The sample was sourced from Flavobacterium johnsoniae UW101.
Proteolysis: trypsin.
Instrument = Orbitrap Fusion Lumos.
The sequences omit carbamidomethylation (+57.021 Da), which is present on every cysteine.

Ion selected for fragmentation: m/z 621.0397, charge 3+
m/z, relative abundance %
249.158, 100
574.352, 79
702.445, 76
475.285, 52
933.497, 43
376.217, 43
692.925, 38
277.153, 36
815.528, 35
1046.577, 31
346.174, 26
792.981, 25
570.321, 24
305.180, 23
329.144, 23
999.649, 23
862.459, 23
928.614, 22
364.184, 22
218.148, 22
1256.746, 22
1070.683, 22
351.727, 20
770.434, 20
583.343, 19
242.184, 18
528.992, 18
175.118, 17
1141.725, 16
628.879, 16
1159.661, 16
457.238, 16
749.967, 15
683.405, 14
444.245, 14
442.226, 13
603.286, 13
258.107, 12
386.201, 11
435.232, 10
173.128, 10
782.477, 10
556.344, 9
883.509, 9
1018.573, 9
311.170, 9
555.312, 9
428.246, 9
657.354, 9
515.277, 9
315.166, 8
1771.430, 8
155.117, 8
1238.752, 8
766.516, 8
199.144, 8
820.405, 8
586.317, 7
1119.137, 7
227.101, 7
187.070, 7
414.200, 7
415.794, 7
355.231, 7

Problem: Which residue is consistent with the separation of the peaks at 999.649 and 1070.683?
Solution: That is a gap of 71.034, so it matches alanine (A) (residue mass 71.037).

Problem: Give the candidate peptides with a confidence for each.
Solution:
1) LYSLKDAAALLKVVASAK: 99%

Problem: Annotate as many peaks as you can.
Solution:
mz,ion
187.070,internal DA
199.144,internal VV
218.148,y2
242.184,internal LK
249.158,a2
258.107,internal DAA
277.153,b2
305.180,y3
315.166,internal KDA
329.144,internal DAAA
346.174,b3-H2O
351.727,y7^2
364.184,b3
376.217,y4
386.201,internal KDAA
428.246,internal LKDA
444.245,internal SLKD
475.285,y5
515.277,b10-NH3^2
528.992,y16^3
556.344,y6-H2O
574.352,y6
583.343,y17^3
628.879,y13^2
692.925,y14^2
702.445,y7
792.981,y16^2
815.528,y8
862.459,b8
928.614,y9
933.497,b9
999.649,y10
1046.577,b10
1070.683,y11
1141.725,y12
1159.661,b11
1256.746,y13